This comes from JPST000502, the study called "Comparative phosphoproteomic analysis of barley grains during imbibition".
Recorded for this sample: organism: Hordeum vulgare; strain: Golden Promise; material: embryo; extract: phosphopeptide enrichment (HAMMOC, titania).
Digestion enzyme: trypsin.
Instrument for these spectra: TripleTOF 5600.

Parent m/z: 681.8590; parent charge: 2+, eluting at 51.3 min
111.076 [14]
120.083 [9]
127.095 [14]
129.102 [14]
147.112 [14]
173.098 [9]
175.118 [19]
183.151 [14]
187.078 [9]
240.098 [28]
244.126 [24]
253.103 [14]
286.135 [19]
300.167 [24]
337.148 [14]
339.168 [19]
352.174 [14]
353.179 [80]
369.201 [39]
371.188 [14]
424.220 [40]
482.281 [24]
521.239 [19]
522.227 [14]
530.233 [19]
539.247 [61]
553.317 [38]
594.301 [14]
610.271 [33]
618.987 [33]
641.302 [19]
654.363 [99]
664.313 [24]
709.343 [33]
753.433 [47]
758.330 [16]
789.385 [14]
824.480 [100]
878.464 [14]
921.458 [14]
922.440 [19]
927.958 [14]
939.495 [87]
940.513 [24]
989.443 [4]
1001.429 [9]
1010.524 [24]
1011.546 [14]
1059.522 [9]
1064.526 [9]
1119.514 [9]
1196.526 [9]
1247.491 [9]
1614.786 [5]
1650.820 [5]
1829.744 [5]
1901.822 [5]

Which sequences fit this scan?
1. (-17.03)-QQLADAVTALHGR, probability 0.99

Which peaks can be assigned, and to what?
- 175.118: y1
- 240.098: b2
- 352.174: y3-NH3
- 353.179: b3
- 369.201: y3
- 371.188: int. LADA
- 424.220: b4
- 482.281: y4
- 521.239: b5-H2O
- 522.227: b5-NH3
- 539.247: b5
- 553.317: y5
- 610.271: b6
- 654.363: y6
- 709.343: b7
- 753.433: y7
- 824.480: y8
- 939.495: y9
- 1010.524: y10

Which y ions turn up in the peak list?
y1, y3, y4, y5, y6, y7, y8, y9 and y10.

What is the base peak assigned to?
m/z 824.480 = y8; the last 8 residues (AVTALHGR), charge 1+.

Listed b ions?
b2, b3, b4, b5, b6 and b7.